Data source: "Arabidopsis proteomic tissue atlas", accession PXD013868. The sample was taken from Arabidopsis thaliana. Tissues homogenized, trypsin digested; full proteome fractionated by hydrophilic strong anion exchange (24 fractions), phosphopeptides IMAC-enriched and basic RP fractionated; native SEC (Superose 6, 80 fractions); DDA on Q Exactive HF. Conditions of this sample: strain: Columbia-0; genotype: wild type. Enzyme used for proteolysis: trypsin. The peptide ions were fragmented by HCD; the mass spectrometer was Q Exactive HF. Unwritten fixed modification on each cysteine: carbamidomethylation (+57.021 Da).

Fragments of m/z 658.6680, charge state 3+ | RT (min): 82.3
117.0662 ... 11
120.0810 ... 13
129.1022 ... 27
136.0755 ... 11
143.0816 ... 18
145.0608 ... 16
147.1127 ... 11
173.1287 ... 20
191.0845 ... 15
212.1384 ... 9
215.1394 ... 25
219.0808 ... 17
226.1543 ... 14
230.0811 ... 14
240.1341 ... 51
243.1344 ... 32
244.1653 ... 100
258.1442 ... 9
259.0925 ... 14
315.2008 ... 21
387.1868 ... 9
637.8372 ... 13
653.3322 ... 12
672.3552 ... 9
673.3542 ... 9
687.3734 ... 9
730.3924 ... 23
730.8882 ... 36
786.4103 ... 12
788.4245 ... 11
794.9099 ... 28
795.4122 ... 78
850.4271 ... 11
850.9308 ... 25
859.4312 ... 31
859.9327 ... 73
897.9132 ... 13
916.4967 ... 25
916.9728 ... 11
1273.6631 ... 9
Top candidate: GSLEESVEEVKEETLAPK (fairly high, 90%)
Chemical formula: C84H140N20O34
Calculated mass: 1972.9841 Da
Explained intensity: 30%
Bond coverage: 6 of 17
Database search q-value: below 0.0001
Order not shown by the fragments: G1-S2, E5-L15
Peak annotations:
244.1653 y2
240.1341 b3-H2O
129.1022 y1-H2O
315.2008 y3
145.0608 b2
226.1543 y2-H2O
147.1127 y1
117.0662 a2
258.1442 b3
387.1868 b4